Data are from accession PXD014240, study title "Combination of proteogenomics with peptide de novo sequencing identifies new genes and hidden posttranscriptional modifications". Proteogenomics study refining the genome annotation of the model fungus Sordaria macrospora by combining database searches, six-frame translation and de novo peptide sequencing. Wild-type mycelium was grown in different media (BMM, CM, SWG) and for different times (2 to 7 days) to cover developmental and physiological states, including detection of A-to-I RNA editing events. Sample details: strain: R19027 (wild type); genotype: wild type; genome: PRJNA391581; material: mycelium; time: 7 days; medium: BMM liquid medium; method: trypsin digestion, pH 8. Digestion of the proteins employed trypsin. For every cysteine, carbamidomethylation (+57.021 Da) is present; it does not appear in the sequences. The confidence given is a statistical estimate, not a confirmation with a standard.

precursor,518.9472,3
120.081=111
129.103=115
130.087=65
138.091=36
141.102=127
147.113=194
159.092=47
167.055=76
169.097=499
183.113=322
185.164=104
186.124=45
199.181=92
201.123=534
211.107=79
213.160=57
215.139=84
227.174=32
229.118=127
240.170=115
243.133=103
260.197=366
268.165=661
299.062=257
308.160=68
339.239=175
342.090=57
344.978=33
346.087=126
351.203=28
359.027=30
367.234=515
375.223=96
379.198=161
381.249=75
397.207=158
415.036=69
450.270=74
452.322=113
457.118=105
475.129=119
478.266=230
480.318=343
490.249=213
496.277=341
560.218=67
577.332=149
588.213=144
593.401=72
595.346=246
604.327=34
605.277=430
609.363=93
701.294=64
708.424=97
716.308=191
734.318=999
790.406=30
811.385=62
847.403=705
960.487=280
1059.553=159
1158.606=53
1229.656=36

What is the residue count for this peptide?
Residues: 14.

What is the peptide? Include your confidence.
EVPAVVLLEDDDIK [0.99]

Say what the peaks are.
y1-H2O = 129.103, y1-NH3 = 130.087, int PA-CO = 141.102, y1 = 147.113, int PA = 169.097, int VL-CO = 185.164, int LL-CO = 199.181, a2 = 201.123, b2-H2O = 211.107, int VL = 213.160, int LE-CO = 215.139, int LL = 227.174, b2 = 229.118, int LE = 243.133, y2 = 260.197, int VPA = 268.165, b3-H2O = 308.160, int DDD = 346.087, int VPAV = 367.234, y3 = 375.223, b4-H2O = 379.198, b4 = 397.207, int EDDD = 475.129, b5-H2O = 478.266, int PAVVL = 480.318, y4 = 490.249, b5 = 496.277, b6-H2O = 577.332, int PAVVLL = 593.401, b6 = 595.346, y5 = 605.277, b7 = 708.424, y6-H2O = 716.308, y6 = 734.318, y7 = 847.403, y8 = 960.487, y9 = 1059.553, y11 = 1229.656

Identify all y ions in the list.
y1, y2, y3, y4, y5, y6, y7, y8, y9 and y11.

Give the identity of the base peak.
m/z 734.318, ion y6, the last 6 residues (EDDDIK), charge 1+.

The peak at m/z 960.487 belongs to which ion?
mz=960.487; ion=y8; description=the last 8 residues (LLEDDDIK), charge 1+

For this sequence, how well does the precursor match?
Using the theoretical m/z of 518.9469, one obtains an error of +0.6 ppm.